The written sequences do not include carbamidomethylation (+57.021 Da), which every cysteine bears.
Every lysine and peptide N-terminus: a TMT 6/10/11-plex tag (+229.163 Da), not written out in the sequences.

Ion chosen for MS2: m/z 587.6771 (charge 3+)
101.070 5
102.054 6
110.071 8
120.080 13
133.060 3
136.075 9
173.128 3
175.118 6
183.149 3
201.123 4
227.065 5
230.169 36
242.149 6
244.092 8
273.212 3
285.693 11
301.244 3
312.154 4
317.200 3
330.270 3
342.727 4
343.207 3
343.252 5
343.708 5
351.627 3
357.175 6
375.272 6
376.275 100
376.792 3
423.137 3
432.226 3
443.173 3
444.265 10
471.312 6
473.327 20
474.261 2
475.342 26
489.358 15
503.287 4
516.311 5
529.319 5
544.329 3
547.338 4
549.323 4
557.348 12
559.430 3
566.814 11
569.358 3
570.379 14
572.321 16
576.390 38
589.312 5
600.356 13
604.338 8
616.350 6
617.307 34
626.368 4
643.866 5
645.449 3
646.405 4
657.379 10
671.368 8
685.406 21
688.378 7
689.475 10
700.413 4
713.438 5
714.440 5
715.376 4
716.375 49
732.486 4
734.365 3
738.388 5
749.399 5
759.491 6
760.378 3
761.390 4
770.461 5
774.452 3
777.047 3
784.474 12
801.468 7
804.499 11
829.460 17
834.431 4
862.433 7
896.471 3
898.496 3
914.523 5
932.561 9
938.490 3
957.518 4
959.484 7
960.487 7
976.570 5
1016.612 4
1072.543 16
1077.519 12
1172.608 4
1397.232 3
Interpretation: SDGQVIQDISLK (99%)
Modified residues: only the fixed ones
Formula: C71[13C]8H135N17[15N]2O25
Theoretical neutral mass: 1760.0086 Da
Precursor mass error: +0.5 ppm
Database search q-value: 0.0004
Species: Felis catus
Residues whose order the peaks leave open: G3-Q4
Annotation: Imm-Q 101.070; whole tag 230.169; b1 317.200; int(IQD) 357.175; y1 376.275; b2 432.226; y2 489.358; y3 576.390; a4 589.312; b4 617.307; a5 688.378; y4 689.475; b5 716.375; a6 801.468; y5 804.499; b6 829.460; y6 932.561; b7 957.518; b8 1072.543

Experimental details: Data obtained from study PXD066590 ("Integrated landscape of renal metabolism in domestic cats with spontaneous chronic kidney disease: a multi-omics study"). The origin of the sample is Felis catus. The sample: material: kidney cortex. Peptides were produced with trypsin as the protease. Note that the instrument was Orbitrap Fusion Lumos.